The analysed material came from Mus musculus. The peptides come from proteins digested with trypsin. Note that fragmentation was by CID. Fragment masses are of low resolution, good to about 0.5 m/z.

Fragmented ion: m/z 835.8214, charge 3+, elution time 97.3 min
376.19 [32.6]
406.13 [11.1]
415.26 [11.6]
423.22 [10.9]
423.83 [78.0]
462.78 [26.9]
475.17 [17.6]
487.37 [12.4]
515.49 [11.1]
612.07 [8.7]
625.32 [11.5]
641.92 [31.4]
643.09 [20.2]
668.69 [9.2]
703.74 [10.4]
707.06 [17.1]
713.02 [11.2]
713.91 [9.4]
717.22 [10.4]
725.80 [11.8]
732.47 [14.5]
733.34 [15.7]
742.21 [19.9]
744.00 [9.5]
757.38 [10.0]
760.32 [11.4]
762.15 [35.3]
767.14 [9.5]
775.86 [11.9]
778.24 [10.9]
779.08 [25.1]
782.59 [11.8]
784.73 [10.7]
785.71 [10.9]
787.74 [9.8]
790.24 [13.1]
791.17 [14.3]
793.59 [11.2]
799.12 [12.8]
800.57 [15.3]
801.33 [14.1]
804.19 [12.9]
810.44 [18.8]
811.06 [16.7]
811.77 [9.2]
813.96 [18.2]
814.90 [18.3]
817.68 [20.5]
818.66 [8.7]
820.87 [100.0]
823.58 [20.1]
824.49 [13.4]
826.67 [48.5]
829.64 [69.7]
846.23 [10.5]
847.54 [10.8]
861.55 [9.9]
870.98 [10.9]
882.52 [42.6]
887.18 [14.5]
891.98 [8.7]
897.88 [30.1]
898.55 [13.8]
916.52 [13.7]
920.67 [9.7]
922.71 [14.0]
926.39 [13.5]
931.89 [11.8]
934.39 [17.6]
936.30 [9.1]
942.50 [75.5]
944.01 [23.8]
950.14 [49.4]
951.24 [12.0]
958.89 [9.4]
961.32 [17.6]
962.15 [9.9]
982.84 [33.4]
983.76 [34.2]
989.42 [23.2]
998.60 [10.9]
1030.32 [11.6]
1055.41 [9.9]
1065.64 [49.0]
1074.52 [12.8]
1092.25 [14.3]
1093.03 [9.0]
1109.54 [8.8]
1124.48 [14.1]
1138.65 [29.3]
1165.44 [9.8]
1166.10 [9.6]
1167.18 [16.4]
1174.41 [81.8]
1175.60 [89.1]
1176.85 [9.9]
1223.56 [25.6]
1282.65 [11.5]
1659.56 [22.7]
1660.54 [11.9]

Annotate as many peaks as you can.
y1 at 376.19, y2 at 733.34, y3 2+ at 423.83, y6 at 1223.56, y8 2+ at 725.80, y9 2+ at 782.59, y11 2+ at 882.52, y12 2+ at 931.89, b6 at 742.21, b8 at 942.50, b9 at 1055.41, b11 at 1282.65, b11 2+ at 641.92, b15 2+ at 887.18, b16 2+ at 1065.64, y5-H2O at 1074.52, b5-H2O at 625.32

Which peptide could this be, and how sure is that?
(+229.16)-GGGNQVSLLNIMMDLK(+229.16)K(+229.16)
Confidence: 99%

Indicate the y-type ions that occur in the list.
y1, y2, y3, y6, y8, y9, y11 and y12.

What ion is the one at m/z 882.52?
Peak m/z 882.52 -> y11 2+: the last 11 residues (SLLNIMMDLKK), charge 2+.

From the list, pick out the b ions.
b6, b8, b9, b11, b15 and b16.

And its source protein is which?
Chromodomain-helicase-DNA-binding protein 5 (Chd5, A2A8L1), residues 977 to 993; it is shared, with other genes numbering 1.